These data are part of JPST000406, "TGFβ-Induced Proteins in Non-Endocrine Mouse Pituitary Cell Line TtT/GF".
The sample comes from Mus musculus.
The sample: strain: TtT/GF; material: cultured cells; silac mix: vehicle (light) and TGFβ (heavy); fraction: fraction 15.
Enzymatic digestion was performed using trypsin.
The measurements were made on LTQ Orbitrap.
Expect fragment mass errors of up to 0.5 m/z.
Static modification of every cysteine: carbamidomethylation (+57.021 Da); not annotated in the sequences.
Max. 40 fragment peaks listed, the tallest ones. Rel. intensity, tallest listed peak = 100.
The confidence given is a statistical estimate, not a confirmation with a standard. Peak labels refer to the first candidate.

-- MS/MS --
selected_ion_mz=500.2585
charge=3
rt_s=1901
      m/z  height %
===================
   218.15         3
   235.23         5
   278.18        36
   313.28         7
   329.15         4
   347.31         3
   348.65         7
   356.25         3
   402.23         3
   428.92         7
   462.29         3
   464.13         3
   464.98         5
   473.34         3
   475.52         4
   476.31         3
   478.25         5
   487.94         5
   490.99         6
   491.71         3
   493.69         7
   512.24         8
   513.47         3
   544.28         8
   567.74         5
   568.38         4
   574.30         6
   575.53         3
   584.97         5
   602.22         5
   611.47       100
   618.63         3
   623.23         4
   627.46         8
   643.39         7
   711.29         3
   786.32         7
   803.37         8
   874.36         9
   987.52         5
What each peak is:
473.34 y(3) +YER[Label:13C(6)]
544.28 y(4) +A
643.39 y(5) +V
803.37 y(6) +C
874.36 y(7) +A
987.52 y(8) +L
611.47 y(10)(2+) +PH
278.18 b(2) +R[Label:13C(6)]D
512.24 b(4) +PH
348.65 b(6)(2+) +LA
478.25 b(8)(2+) +CV
786.32 y(6)-17
Candidates, best first:
1) R[Label:13C(6)]DPHLACVAYER[Label:13C(6)] (99%)
Precursor mass error: -0.8 ppm | Cleavages seen: 7 of 11 | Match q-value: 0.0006